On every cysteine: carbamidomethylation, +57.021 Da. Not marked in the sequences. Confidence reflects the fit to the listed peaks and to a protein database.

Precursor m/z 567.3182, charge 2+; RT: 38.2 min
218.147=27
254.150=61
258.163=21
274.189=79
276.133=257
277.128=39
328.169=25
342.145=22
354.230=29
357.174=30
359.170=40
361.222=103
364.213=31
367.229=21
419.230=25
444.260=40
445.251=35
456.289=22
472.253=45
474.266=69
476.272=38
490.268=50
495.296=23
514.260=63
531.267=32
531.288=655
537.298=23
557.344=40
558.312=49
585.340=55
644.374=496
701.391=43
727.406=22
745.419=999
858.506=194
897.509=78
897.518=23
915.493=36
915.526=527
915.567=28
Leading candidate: AFGLTLGAEVR
Assignment confidence: confident
Mods: none | Formula: C51H84N14O15 | Calculated monoisotopic mass: 1132.6241 Da | Error: -1.9 ppm | Backbone bonds with an ion: 7 of 10 | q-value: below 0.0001 | Source protein: Porphobilinogen deaminase (hemC, B8GXG1) | Taxon: Caulobacter vibrioides | Observed mass: 1132.622 Da | Order taken from the database: A1-F2, A8-E9, V10-R11
Peak labels:
218.147=27 <unknown>
254.150=61 <unknown>
258.163=21 <unknown>
274.189=79 <y2>
276.133=257 <b3>
277.128=39 <unknown>
328.169=25 <unknown>
342.145=22 <unknown>
354.230=29 <unknown>
357.174=30 <unknown>
359.170=40 <unknown>
361.222=103 <unknown>
364.213=31 <y7-H2O(2+)>
367.229=21 <unknown>
419.230=25 <int. FGLT>
444.260=40 <unknown>
445.251=35 <unknown>
456.289=22 <unknown>
472.253=45 <b5-H2O>
474.266=69 <y4>
476.272=38 <unknown>
490.268=50 <b5>
495.296=23 <unknown>
514.260=63 <y5-NH3>
531.267=32 <unknown>
531.288=655 <y5>
537.298=23 <unknown>
557.344=40 <unknown>
558.312=49 <precursor-H2O(2+)>
585.340=55 <b6-H2O>
644.374=496 <y6>
701.391=43 <unknown>
727.406=22 <y7-H2O>
745.419=999 <y7>
858.506=194 <y8>
897.509=78 <unknown>
897.518=23 <y9-H2O>
915.493=36 <unknown>
915.526=527 <y9>
915.567=28 <unknown>

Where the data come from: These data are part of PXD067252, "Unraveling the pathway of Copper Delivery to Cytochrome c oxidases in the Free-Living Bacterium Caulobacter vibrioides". Sample origin: Caulobacter vibrioides NA1000. Sample conditions: strain: NA1000; material: whole cells. Cleaved with trypsin. Spectra were acquired on timsTOF Pro.